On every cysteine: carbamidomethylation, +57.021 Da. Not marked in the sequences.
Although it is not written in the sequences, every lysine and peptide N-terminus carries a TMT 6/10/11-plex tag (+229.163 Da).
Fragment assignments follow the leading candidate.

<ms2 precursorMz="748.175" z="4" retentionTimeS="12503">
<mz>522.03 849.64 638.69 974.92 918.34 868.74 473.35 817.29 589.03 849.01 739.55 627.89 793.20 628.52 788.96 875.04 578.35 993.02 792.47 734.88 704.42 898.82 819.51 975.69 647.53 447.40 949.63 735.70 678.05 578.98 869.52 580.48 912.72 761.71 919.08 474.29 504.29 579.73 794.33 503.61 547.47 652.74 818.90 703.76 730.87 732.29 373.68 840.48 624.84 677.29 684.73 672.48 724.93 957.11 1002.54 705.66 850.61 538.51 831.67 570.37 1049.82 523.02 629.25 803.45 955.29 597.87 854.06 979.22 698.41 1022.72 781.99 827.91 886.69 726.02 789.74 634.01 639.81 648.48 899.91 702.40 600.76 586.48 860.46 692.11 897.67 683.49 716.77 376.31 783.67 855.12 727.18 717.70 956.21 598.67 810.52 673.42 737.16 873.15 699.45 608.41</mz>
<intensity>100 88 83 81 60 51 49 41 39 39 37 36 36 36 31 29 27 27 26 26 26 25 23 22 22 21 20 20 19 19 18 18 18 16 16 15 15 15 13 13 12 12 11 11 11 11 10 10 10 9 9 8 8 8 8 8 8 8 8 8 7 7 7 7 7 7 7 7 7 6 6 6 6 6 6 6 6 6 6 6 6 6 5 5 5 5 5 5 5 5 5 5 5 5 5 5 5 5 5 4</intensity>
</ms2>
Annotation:
b4++	373.68
y1	376.31
b5++	447.40
y2	473.35
y2 isotope	474.29
y5++	522.03
b7++	547.47
y3-H2O	570.37
y7++	627.89
b9++	647.53
b11++	761.71
y10++	792.47
b12++	818.90
y11++ or y18+++	849.01
b13++	868.74
y12++	898.82
b14++	918.34
b15++	974.92
Peptide: ESYHFLSTVIDDVVLPKDPK (very high)
Calculated monoisotopic mass: 2988.6781 Da
Intensity explained: 34%
Bonds covered: 13 of 19
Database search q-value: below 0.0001
Precursor neutral mass: 2988.671 Da

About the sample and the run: Sample origin: Rattus norvegicus. Experimental condition: strain: Han Wistar (RjHan:WI); time: 12 weeks on diet; diet: CDAA and CSAA animals mixed in one TMT plex. For digestion, trypsin was used. MS/MS on Orbitrap Fusion Lumos, fragmentation by CID. MS2 resolution: low (0.5 m/z tolerance).